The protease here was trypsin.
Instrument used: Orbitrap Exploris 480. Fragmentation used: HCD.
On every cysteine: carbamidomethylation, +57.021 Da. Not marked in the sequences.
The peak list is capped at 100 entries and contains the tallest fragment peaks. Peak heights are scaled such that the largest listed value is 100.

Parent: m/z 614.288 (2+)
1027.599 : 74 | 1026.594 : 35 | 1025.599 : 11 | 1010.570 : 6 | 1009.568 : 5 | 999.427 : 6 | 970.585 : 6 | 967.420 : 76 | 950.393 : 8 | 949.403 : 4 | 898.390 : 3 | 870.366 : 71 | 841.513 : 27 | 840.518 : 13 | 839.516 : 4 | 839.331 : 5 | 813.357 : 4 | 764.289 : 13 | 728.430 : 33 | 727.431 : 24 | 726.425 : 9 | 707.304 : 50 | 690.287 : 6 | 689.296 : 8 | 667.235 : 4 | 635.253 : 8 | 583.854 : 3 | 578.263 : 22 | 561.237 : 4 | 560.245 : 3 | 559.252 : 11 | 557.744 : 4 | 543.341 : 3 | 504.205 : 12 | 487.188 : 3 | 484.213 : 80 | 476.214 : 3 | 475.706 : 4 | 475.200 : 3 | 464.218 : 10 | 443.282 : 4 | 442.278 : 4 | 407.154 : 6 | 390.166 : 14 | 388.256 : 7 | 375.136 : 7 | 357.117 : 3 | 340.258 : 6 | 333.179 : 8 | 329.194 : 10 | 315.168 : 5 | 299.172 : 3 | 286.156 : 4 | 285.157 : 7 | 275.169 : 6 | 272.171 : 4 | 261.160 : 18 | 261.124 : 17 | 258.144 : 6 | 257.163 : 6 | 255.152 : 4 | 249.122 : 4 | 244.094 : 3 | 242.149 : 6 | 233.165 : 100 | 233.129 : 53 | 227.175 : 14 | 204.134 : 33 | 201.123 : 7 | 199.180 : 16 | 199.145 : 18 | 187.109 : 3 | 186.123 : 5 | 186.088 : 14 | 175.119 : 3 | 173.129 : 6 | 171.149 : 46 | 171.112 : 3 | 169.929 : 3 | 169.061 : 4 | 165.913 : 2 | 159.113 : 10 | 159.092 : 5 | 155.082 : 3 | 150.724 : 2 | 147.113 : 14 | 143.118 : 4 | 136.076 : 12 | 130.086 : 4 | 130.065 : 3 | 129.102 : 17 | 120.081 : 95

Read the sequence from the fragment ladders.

Precursor record: m/z 614.288 | charge 2+ | neutral mass 1226.561 Da.

y ions read from the C-terminal end; the starting point is water plus a proton (19.018):
y1 147.113: +128.095 = K
y2 204.134: +57.021 = G
y3 333.179: +129.045 = E
y4 464.218: +131.039 = M
y5 578.263: +114.045 = N
y6 707.304: +129.041 = E
y7 870.366: +163.062 = Y
y8 967.420: +97.054 = P
Mass difference, last y ion to MH+: 260.15 = tentatively F + L/I, order unknown

Partial sequence: [gap 260.15]PYENMEGK.

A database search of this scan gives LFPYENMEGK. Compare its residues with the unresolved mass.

The gap of 260.15 is LF, calculated 260.152.
Whole peptide: calculated 1226.564 Da, measured 1226.561.

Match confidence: very high
Fragment ions: 120.081 is imm F | 129.102 is y1-H2O | 130.086 is y1-NH3 | 136.076 is imm Y | 147.113 is y1 | 186.123 is y2-H2O | 187.109 is y2-NH3 | 204.134 is y2 | 233.129 is int(PY-CO) | 233.165 is a2 | 244.094 is int(EN) | 261.124 is int(PY) | 261.160 is b2 | 315.168 is y3-H2O | 333.179 is y3 | 375.136 is int(ENM) | 390.166 is int(PYE) | 407.154 is int(YEN) | 464.218 is y4 | 484.213 is y8++ | 557.744 is y9++ | 560.245 is y5-H2O | 561.237 is y5-NH3 | 578.263 is y5 | 635.253 is int(PYENM) | 689.296 is y6-H2O | 707.304 is y6 | 764.289 is int(PYENME) | 870.366 is y7 | 949.403 is y8-H2O | 950.393 is y8-NH3 | 967.420 is y8